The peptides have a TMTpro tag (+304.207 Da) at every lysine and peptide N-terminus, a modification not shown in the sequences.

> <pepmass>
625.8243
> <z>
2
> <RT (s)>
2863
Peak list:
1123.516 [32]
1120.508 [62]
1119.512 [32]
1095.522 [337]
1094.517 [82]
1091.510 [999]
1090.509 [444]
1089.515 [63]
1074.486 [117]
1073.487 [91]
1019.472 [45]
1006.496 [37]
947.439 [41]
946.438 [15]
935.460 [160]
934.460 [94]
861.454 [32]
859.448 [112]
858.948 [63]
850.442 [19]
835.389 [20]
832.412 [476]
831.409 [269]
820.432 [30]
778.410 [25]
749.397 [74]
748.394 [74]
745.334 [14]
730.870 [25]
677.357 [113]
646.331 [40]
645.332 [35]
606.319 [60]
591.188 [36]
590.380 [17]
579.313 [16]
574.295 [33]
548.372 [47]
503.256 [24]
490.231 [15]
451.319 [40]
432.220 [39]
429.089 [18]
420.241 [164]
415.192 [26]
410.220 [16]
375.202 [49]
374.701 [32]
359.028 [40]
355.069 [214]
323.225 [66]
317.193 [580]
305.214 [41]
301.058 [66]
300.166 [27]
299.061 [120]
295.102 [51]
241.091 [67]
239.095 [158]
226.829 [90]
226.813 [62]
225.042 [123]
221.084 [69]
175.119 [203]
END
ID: DWAAADAAR (confidence 99%)
PTMs: only the fixed ones; Bonds covered: 7 of 8; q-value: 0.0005; Order taken from the database: none
Ion assignments:
175.12	y(1)
317.19	y(3)
432.22	y(4)
503.26	y(5)
574.30	y(6)
645.33	y(7)
831.41	y(8)
420.24	b(1)
606.32	b(2)
677.36	b(3)
748.39	b(4)
934.46	b(6)
300.17	y(3)-17
415.19	y(4)-17
305.21	cleaved tag

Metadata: Digest: trypsin. Instrument | Orbitrap Fusion Lumos.